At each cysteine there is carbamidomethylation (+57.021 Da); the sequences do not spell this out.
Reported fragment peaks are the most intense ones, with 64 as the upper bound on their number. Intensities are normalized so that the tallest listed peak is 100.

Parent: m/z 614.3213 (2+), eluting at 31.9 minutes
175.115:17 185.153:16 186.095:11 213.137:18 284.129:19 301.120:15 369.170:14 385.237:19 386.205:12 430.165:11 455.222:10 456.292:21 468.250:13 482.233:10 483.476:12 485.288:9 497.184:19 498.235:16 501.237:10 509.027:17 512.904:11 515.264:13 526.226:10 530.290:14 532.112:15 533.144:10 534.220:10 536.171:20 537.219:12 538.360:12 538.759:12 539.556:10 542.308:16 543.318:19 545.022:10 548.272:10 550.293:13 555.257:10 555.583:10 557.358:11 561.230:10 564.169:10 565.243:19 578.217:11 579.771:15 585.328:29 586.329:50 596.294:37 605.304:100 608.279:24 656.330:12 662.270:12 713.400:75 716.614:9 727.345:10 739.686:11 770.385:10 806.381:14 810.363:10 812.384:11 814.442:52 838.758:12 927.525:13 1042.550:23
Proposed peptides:
1. QGDLTGAEAPLR [very high, 99%]
PTMs: none
Elemental formula: C51H86N16O19
Error: +2.1 ppm
Matched intensity: 18%
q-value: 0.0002
Protein: Acetyl-CoA carboxylase ACC1 (ACC1, S8FE00)
Location: 1353-1364
Organism: Toxoplasma gondii
Order not fixed by the main ion series: G6-E8, A9-R12
Peak assignments:
ion	m/z
y4	456.292
y11^2	550.293
y7	713.400
y8	814.442
y9	927.525
y10	1042.550

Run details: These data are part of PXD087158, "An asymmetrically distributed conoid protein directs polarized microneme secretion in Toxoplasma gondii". Organism of origin: Toxoplasma gondii ME49. Sample conditions: extract: streptavidin enrichment of biotinylated proteins, in-gel tryptic digest. Digestion enzyme: trypsin.